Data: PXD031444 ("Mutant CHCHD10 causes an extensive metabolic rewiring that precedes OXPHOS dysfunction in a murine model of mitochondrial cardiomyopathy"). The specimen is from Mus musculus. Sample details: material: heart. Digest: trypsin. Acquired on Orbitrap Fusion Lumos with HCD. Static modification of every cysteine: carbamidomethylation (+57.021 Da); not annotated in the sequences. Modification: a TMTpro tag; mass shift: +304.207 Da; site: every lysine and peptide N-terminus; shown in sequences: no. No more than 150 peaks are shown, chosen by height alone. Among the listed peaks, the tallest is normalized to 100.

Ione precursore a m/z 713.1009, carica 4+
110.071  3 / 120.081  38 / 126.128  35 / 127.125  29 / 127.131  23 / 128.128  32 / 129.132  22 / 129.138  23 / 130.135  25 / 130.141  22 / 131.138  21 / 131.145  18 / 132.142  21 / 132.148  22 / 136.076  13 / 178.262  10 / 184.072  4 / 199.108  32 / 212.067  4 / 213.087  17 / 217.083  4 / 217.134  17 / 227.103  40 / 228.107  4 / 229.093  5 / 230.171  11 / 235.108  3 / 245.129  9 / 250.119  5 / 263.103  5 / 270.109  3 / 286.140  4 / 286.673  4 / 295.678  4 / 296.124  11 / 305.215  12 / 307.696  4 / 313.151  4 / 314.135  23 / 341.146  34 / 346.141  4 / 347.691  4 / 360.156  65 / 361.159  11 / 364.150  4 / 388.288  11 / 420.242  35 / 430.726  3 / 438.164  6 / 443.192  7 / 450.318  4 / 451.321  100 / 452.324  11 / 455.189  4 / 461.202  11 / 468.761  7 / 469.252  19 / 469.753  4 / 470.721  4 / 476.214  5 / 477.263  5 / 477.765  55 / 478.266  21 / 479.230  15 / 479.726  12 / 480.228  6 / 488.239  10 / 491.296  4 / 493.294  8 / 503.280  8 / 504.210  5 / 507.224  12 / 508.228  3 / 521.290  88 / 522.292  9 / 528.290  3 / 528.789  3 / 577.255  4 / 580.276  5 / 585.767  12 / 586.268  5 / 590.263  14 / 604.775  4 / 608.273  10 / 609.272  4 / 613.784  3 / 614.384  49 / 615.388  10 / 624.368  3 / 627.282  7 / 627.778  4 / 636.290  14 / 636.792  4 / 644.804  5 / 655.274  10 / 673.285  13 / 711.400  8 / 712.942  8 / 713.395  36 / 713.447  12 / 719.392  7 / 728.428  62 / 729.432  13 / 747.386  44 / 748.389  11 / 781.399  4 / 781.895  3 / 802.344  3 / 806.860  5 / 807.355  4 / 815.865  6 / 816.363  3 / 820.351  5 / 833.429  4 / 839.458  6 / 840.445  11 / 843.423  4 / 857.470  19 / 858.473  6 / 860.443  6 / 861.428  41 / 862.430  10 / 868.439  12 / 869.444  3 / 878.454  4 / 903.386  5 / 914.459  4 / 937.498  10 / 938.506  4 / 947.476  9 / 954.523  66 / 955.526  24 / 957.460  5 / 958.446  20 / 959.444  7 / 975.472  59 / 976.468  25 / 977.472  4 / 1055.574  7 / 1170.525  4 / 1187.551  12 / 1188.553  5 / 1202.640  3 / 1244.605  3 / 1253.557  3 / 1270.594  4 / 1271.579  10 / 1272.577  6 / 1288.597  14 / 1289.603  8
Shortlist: {"DTPENNPDTPFDFTPENYK": "99%"}
Modified residues: only the fixed ones; Calculated mass: 2848.3689 Da; Intensity explained: 82%; Bonds covered: 14 of 18; From protein: NADH dehydrogenase [ubiquinone] flavoprotein 2, mitochondrial (Ndufv2, Q9D6J6); Position in protein: 42-60; Species: Mus musculus
Fragment ions:
- 120.081: imm F
- 126.128: tag reporter
- 127.125: tag reporter
- 127.131: tag reporter
- 128.128: tag reporter
- 129.132: tag reporter
- 129.138: tag reporter
- 130.135: tag reporter
- 130.141: tag reporter
- 131.138: tag reporter
- 131.145: tag reporter
- 132.142: tag reporter
- 132.148: tag reporter
- 136.076: imm Y
- 199.108: int. TP
- 213.087: int. PD
- 217.083: int. DT
- 217.134: int. PF-CO
- 227.103: int. PE
- 228.107: int. PE iso1
- 229.093: int. NN
- 235.108: int. FD-CO
- 245.129: int. PF
- 263.103: int. FD
- 296.124: int. PDT-H2O
- 305.215: tag ion
- 307.696: y2++
- 314.135: int. PDT
- 341.146: int. PEN
- 346.141: int. DFT-H2O
- 360.156: int. PFD
- 361.159: int. PFD iso1
- 364.150: int. DFT
- 420.242: b1+
- 451.321: y1+
- 452.324: y1+ iso1
- 455.189: int. PENN
- 461.202: int. DTPF
- 468.761: y5-H2O++
- 469.252: y5-NH3++
- 469.753: y5-NH3++ iso1
- 477.765: y5++
- 478.266: y5++ iso1
- 493.294: a2+
- 503.280: b2-H2O+
- 504.210: int. PENY
- 507.224: int. PFDF
- 508.228: int. PFDF iso1
- 521.290: b2+
- 522.292: b2+ iso1
- 528.290: y6++
- 528.789: y6++ iso1
- 608.273: int. PFDFT
- 609.272: int. PFDFT iso1
- 614.384: y2+
- 615.388: y2+ iso1
- 673.285: int. PDTPFD
- 711.400: y3-NH3+
- 719.392: a4+
- 728.428: y3+
- 729.432: y3+ iso1
- 747.386: b4+
- 748.389: b4+ iso1
- 781.399: y10++
- 781.895: y10++ iso1
- 833.429: a5+
- 839.458: y4-H2O+
- 840.445: y4-NH3+
- 843.423: b5-H2O+
- 857.470: y4+
- 858.473: y4+ iso1
- 861.428: b5+
- 862.430: b5+ iso1
- 937.498: y5-NH3+
- 938.506: y5-NH3+ iso1
- 947.476: a6+
- 954.523: y5+
- 955.526: y5+ iso1
- 957.460: b6-H2O+
- 958.446: b6-NH3+
- 959.444: b6-NH3+ iso1
- 975.472: b6+
- 976.468: b6+ iso1
- 977.472: b6+ iso2
- 1055.574: y6+
- 1170.525: b8-NH3+
- 1187.551: b8+
- 1188.553: b8+ iso1
- 1202.640: y7+
- 1270.594: b9-H2O+
- 1271.579: b9-NH3+
- 1272.577: b9-NH3+ iso1
- 1288.597: b9+
- 1289.603: b9+ iso1